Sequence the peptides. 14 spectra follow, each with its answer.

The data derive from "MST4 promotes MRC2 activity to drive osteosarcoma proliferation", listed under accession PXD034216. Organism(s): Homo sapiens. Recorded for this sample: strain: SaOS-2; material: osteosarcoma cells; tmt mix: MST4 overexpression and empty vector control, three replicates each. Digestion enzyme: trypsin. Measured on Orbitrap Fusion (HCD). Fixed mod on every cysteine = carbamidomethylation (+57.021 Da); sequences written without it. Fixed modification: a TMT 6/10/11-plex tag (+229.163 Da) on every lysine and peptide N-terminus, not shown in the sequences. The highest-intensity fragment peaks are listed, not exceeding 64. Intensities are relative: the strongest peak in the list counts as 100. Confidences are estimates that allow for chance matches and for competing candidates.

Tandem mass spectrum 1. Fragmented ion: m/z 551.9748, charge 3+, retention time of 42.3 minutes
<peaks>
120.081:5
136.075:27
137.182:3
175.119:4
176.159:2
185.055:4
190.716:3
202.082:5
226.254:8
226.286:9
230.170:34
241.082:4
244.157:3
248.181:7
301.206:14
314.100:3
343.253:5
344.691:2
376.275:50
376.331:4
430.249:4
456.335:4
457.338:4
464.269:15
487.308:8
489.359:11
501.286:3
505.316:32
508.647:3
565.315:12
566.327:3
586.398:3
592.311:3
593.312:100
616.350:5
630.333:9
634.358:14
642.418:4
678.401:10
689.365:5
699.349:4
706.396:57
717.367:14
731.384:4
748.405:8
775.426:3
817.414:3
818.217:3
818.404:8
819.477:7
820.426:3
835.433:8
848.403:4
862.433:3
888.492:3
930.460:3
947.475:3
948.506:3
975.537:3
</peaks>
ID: AYEILSNEEK, 99%
Mass error: -0.1 ppm | Share of listed intensity explained: 71%
Assigned peaks: 136.075 is imm(Y); 202.082 is int(SN); 230.170 is whole tag; 244.157 is y2-H2O++; 301.206 is b1; 376.275 is y1; 464.269 is b2; 487.308 is y2-H2O; 505.316 is y2; 565.315 is a3; 593.312 is b3; 616.350 is y3-H2O; 634.358 is y3; 678.401 is a4; 706.396 is b4; 748.405 is y4; 818.404 is y5-NH3; 819.477 is b5; 835.433 is y5; 888.492 is b6-H2O

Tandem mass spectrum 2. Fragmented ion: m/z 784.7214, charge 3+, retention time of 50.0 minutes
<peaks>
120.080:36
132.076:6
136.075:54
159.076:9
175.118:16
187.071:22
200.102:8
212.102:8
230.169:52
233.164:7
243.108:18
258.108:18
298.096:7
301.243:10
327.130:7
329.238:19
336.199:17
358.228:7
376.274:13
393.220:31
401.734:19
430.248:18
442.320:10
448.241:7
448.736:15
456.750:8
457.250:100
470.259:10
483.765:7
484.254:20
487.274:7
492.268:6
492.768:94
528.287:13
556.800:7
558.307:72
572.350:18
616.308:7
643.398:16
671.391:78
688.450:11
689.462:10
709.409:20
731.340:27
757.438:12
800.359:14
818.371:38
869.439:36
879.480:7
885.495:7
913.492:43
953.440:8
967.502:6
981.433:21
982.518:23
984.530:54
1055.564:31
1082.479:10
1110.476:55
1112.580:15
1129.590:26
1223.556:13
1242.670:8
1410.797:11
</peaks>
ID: QEEDSYEIFICHANVIR, 99%
Mass error: +0.2 ppm | Share of listed intensity explained: 35%
Assigned peaks: 120.080 is imm(F); 136.075 is imm(Y); 175.118 is y1; 230.169 is whole tag; 358.228 is b1; 487.274 is b2; 572.350 is y5; 616.308 is b3; 709.409 is y6; 731.340 is b4; 800.359 is b5-H2O; 818.371 is b5; 869.439 is y7; 953.440 is a6; 981.433 is b6; 982.518 is y8; 1082.479 is a7; 1110.476 is b7; 1129.590 is y9; 1223.556 is b8; 1242.670 is y10

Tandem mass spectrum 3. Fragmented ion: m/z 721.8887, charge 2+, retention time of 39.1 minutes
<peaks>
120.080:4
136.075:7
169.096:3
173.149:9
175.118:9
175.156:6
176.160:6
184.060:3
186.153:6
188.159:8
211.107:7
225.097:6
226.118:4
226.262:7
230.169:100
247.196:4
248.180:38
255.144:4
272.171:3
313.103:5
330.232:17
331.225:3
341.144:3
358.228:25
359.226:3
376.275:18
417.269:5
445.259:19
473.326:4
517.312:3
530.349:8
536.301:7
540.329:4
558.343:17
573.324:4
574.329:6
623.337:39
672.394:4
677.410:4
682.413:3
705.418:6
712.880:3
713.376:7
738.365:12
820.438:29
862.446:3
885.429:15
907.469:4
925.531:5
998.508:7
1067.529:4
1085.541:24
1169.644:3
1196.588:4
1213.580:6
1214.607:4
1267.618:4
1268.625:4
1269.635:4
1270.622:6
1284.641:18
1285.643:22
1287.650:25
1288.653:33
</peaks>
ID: QSLFDSCK, 99%
Mass error: -0.9 ppm | Share of listed intensity explained: 54%
Assigned peaks: 120.080 is imm(F); 230.169 is whole tag; 330.232 is a1; 358.228 is b1; 376.275 is y1; 417.269 is a2; 445.259 is b2; 530.349 is a3; 536.301 is y2; 540.329 is b3-H2O; 558.343 is b3; 623.337 is y3; 705.418 is b4; 712.880 is p-H2O++; 713.376 is p-NH3++; 738.365 is y4; 820.438 is b5; 885.429 is y5; 907.469 is b6; 998.508 is y6; 1067.529 is y7-H2O; 1085.541 is y7

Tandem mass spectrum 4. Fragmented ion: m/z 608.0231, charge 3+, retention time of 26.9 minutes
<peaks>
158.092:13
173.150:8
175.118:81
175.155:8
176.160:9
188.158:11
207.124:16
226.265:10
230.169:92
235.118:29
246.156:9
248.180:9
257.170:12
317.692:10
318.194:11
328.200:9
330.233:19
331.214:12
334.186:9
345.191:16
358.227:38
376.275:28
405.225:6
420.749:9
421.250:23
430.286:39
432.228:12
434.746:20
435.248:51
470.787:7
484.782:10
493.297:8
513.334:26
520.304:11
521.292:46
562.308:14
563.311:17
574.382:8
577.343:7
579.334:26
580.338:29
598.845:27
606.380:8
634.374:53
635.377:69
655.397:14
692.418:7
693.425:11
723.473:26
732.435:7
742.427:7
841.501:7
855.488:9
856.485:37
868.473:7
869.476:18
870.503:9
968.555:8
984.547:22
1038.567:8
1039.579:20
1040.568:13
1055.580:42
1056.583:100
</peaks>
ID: TVPQSQTQPLHK, 90%
Mass error: -2.2 ppm | Share of listed intensity explained: 19%
Assigned peaks: 230.169 is whole tag; 257.170 is y2++; 331.214 is b1; 376.275 is y1; 430.286 is b2; 513.334 is y2; 655.397 is b4; 723.473 is y4; 742.427 is b5

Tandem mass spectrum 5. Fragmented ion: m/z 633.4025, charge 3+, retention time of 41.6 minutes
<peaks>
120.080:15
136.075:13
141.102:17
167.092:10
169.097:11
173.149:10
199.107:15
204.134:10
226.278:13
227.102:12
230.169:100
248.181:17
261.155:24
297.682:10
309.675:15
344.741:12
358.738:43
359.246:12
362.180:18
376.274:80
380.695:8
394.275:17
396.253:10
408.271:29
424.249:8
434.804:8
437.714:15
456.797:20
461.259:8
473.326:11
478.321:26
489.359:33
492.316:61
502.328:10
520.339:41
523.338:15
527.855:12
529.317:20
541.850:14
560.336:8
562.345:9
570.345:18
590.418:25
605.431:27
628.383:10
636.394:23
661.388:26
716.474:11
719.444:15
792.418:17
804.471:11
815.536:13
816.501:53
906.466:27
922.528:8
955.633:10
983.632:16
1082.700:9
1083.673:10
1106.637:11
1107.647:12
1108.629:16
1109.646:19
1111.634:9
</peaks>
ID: KEVPAVPETLK, 99%
Mass error: -0.0 ppm | Share of listed intensity explained: 42%
Assigned peaks: 230.169 is whole tag; 358.738 is b2++; 359.246 is y1-NH3; 376.274 is y1; 408.271 is b3++; 456.797 is b4++; 489.359 is y2; 492.316 is b5++; 541.850 is b6++; 716.474 is b2; 719.444 is y4; 815.536 is b3; 816.501 is y5; 955.633 is a5; 983.632 is b5; 1082.700 is b6

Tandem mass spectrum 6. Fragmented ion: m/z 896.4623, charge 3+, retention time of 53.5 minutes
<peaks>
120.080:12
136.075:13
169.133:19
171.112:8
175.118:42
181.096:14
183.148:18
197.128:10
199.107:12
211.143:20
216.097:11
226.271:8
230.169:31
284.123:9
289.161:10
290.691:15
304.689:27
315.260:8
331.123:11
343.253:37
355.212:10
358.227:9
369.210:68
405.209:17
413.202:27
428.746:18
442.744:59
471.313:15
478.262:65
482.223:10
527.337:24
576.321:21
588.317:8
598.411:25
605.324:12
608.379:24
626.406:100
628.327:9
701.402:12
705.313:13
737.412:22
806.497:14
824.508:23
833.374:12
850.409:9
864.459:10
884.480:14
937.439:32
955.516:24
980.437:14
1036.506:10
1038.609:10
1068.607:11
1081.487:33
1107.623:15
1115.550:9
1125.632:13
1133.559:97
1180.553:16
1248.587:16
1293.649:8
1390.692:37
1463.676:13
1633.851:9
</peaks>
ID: LPSVPTVDSVSQDPVSNMSITER, 99%
Mass error: -1.3 ppm | Share of listed intensity explained: 46%
Assigned peaks: 175.118 is y1; 230.169 is whole tag; 315.260 is a1; 331.123 is int(SQD); 343.253 is b1; 405.209 is y3; 413.202 is int(PTVD); 527.337 is b3; 598.411 is a4; 605.324 is y5; 626.406 is b4; 806.497 is b6-H2O; 824.508 is b6; 833.374 is y7-NH3; 850.409 is y7; 937.439 is y8; 1036.506 is y9; 1038.609 is b8; 1107.623 is b9-H2O; 1115.550 is y10-H2O; 1125.632 is b9; 1133.559 is y10; 1248.587 is y11; 1463.676 is y13; 1633.851 is b14-H2O

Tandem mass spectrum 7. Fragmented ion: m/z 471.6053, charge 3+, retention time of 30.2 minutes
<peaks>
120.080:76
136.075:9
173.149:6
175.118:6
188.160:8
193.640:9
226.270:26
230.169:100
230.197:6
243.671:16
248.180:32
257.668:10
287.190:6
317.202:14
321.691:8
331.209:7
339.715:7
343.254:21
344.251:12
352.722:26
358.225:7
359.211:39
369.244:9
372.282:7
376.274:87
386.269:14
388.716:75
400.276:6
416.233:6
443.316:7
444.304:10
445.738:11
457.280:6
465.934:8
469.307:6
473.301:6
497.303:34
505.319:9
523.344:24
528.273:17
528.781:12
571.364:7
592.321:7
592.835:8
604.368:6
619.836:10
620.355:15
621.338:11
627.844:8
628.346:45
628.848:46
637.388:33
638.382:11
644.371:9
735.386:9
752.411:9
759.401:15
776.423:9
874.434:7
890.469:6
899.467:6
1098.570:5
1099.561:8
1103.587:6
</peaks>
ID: RQFDNFK, 99%
Mass error: -2.6 ppm | Share of listed intensity explained: 51%
Assigned peaks: 120.080 is imm(F); 193.640 is b1++; 230.169 is whole tag; 257.668 is b2++; 331.209 is b3++; 376.274 is y1; 386.269 is b1; 388.716 is b4++; 445.738 is b5++; 465.934 is p-NH3+++; 497.303 is b2-NH3; 523.344 is y2; 620.355 is y3-NH3; 637.388 is y3; 644.371 is b3-NH3; 735.386 is y4-NH3; 752.411 is y4; 759.401 is b4-NH3; 776.423 is b4; 890.469 is b5; 899.467 is y5

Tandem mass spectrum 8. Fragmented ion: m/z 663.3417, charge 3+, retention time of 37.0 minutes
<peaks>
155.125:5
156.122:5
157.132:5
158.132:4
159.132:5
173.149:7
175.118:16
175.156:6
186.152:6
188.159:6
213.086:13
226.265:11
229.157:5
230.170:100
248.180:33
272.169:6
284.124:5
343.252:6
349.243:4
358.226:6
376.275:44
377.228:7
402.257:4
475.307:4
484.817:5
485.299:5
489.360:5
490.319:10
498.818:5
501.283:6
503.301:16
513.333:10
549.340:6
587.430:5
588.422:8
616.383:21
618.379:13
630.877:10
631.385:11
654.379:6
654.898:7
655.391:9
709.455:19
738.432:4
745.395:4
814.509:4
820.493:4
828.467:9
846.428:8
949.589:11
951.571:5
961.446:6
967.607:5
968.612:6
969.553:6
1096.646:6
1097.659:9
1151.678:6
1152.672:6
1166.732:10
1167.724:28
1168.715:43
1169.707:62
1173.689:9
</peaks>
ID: ATTLPDAQDTEALQER, 90%
Mass error: -1.4 ppm | Share of listed intensity explained: 26%
Assigned peaks: 175.118 is y1; 230.170 is whole tag; 402.257 is b2; 475.307 is a3; 485.299 is b3-H2O; 503.301 is b3; 616.383 is b4; 745.395 is y6; 828.467 is b6; 846.428 is y7; 961.446 is y8

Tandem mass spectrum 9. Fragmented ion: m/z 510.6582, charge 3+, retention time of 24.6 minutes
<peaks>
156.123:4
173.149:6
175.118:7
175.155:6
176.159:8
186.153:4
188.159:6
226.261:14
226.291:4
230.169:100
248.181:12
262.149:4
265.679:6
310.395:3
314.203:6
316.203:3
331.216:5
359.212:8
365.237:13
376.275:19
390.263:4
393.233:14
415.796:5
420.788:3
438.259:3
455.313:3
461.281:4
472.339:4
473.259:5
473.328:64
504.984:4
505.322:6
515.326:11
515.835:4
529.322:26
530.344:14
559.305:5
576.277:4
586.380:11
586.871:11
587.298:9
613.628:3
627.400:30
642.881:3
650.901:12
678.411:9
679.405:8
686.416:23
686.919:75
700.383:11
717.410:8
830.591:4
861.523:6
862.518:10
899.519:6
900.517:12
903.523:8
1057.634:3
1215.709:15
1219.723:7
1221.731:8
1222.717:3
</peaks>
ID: ENNLKPK, 99%
Mass error: -1.2 ppm | Share of listed intensity explained: 41%
Assigned peaks: 230.169 is whole tag; 331.216 is a1; 359.212 is b1; 376.275 is y1; 415.796 is y3++; 472.339 is y4++; 473.259 is b2; 473.328 is y2; 504.984 is p-NH3+++; 505.322 is p-NH3+++ 13C; 529.322 is b5++; 559.305 is a3; 586.380 is y6++; 587.298 is b3; 700.383 is b4; 830.591 is y3; 1057.634 is b5

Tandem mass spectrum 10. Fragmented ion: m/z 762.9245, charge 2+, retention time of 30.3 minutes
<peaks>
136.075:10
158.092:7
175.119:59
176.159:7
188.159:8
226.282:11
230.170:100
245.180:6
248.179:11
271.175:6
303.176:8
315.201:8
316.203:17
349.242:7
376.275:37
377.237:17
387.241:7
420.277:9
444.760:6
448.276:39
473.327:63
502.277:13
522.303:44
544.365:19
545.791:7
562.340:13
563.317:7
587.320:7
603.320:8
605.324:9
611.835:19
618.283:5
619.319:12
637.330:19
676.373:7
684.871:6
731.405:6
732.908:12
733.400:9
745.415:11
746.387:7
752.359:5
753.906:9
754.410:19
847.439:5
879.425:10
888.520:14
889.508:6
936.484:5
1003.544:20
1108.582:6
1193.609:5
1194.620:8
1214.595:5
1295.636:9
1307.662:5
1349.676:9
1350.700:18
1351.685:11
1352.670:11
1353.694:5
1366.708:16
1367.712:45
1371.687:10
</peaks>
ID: GKEDDSFLR, 99%
Mass error: -0.3 ppm | Share of listed intensity explained: 35%
Assigned peaks: 158.092 is y1-NH3; 175.119 is y1; 230.170 is whole tag; 271.175 is y2-NH3; 444.760 is b4++; 502.277 is b5++; 522.303 is y4; 545.791 is b6++; 619.319 is b7++; 637.330 is y5; 752.359 is y6; 754.410 is p-NH3++; 888.520 is b4; 1003.544 is b5

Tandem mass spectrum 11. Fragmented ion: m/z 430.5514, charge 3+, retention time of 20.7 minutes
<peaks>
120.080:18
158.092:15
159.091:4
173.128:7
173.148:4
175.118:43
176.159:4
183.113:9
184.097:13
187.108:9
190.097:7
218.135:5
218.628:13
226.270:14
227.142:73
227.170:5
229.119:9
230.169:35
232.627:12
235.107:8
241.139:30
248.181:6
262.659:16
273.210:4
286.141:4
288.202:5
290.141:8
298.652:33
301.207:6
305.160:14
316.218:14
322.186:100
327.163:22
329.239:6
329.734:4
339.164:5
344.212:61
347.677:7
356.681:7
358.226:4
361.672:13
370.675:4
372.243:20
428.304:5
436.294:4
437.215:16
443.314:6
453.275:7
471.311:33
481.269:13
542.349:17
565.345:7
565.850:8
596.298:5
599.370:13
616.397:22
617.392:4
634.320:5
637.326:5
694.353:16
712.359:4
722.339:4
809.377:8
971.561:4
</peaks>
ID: NHDGSIDFR, 99%
Mass error: -3.0 ppm | Share of listed intensity explained: 57%
Assigned peaks: 120.080 is imm(F); 158.092 is y1-NH3; 175.118 is y1; 229.119 is int(ID); 230.169 is whole tag; 232.627 is b2-NH3++; 241.139 is b2++; 290.141 is b3-NH3++; 298.652 is b3++; 305.160 is y2-NH3; 316.218 is a1; 322.186 is y2; 327.163 is b4++; 339.164 is y6-NH3++; 344.212 is b1; 347.677 is y6++; 361.672 is b5-H2O++; 370.675 is b5++; 437.215 is y3; 453.275 is a2; 481.269 is b2; 596.298 is b3; 637.326 is y5; 694.353 is y6; 722.339 is b5-H2O; 809.377 is y7

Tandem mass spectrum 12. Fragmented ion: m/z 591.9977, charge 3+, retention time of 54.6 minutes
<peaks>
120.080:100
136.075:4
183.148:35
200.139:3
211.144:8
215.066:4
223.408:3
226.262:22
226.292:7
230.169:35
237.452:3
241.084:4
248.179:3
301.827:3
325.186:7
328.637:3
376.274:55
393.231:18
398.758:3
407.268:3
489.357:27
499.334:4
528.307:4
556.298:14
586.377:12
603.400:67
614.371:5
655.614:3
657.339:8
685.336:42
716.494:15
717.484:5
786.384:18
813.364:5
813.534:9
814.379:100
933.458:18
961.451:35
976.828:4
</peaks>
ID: YYEEFPINLK, 99%
Mass error: -2.4 ppm | Share of listed intensity explained: 86%
Assigned peaks: 120.080 is imm(F); 136.075 is imm(Y); 183.148 is int(PI-CO); 211.144 is int(PI); 230.169 is whole tag; 325.186 is int(PIN); 376.274 is y1; 393.231 is b1; 398.758 is y5-NH3++; 407.268 is y5++; 489.357 is y2; 556.298 is b2; 586.377 is y3-NH3; 603.400 is y3; 657.339 is a3; 685.336 is b3; 786.384 is a4; 813.534 is y5; 814.379 is b4; 933.458 is a5; 961.451 is b5

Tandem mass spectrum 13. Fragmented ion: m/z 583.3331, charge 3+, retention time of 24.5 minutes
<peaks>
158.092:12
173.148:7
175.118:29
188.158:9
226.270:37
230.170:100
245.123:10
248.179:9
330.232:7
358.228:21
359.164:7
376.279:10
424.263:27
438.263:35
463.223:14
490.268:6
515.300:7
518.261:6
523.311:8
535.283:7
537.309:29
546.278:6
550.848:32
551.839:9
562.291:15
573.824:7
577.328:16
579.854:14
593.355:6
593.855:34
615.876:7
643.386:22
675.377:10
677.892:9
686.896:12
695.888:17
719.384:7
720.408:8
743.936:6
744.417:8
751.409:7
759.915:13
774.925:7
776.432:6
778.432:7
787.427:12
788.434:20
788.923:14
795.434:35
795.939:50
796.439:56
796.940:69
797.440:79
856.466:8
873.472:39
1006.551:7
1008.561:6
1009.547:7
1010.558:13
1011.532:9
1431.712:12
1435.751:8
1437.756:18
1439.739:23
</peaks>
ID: QCKPTIVSNSR, 99%
Mass error: -2.4 ppm | Share of listed intensity explained: 42%
Assigned peaks: 158.092 is y1-NH3; 175.118 is y1; 230.170 is whole tag; 245.123 is y2-NH3; 330.232 is a1; 358.228 is b1; 359.164 is y3-NH3; 438.263 is b3++; 463.223 is y4; 490.268 is a2; 518.261 is b2; 537.309 is b5++; 562.291 is y5; 577.328 is p-H2O+++; 593.855 is b6++; 615.876 is y9++; 643.386 is b7++; 675.377 is y6; 677.892 is b8-H2O++; 686.896 is b8++; 695.888 is y10++; 743.936 is b9++; 776.432 is y7; 778.432 is b10-H2O++; 787.427 is b10++; 856.466 is y8-NH3; 873.472 is y8

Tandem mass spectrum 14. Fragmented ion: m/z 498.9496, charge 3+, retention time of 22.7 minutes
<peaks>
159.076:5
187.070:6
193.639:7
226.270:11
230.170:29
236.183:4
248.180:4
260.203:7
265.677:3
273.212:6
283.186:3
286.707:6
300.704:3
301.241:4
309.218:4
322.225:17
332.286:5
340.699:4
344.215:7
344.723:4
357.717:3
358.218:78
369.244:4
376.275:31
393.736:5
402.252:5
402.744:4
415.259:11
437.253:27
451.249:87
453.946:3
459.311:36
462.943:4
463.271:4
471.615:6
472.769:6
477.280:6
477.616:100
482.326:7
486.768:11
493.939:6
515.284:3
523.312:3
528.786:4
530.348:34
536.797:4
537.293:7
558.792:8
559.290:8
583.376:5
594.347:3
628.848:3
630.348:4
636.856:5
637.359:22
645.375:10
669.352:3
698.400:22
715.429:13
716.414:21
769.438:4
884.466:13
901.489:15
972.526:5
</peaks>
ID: RLTDADAM(ox)K, 99%
Mass error: -0.5 ppm | Share of listed intensity explained: 68%
Assigned peaks: 193.639 is b1++; 230.170 is whole tag; 300.704 is b3++; 358.218 is b4++; 376.275 is y1; 393.736 is b5++; 451.249 is b6++; 459.311 is y2-CH4SO; 477.616 is p-CH4SO+++; 482.326 is b2-NH3; 486.768 is b7++; 523.312 is y2; 530.348 is y3-CH4SO; 583.376 is b3-NH3; 594.347 is y3; 645.375 is y4-CH4SO; 698.400 is b4-NH3; 715.429 is b4; 716.414 is y5-CH4SO; 769.438 is b5-NH3; 884.466 is b6-NH3; 901.489 is b6; 972.526 is b7